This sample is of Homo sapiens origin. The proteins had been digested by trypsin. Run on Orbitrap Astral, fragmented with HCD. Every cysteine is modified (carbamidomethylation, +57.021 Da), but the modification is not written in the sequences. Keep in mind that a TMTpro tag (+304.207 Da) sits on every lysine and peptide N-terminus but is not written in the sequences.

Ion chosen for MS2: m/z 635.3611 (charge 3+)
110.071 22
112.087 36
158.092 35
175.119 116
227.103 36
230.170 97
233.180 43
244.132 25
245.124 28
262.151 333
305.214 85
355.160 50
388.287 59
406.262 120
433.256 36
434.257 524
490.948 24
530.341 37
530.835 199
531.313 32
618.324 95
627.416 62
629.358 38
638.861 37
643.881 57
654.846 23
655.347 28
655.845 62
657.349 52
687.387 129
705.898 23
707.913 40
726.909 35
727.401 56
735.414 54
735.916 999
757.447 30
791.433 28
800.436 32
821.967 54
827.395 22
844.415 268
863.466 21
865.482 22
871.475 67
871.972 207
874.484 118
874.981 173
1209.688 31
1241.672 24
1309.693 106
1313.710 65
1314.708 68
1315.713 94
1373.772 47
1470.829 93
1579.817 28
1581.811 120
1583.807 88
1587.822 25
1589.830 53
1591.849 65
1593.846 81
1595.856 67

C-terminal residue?
Arginine, R.

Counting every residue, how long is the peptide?
Peptide length = 11 residues.

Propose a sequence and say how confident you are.
EPPKPEQVESR, very high, 99%

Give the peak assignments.
735.916 y10++ | 434.257 b1 | 262.151 y2 | 844.415 y7 | 530.835 b4++ | 687.387 y9++ | 406.262 a1 | 175.119 y1 | 618.324 y5 | 1470.829 y10 | 305.214 tag ion | 627.416 internal-PPK | 643.881 b6++ | 727.401 y10-NH3++ | 821.967 b9++ | 355.160 internal-PEQ | 1373.772 y9 | 707.913 b7++ | 629.358 prec-H2O+++ | 638.861 y8++ | 227.103 internal-PE | 112.087 imm(R-NH3) | 726.909 y10-H2O++ | 158.092 y1-NH3 | 531.313 b2 | 757.447 b8++ | 245.124 y2-NH3 | 490.948 y10+++ | 827.395 y7-NH3 | 865.482 b10++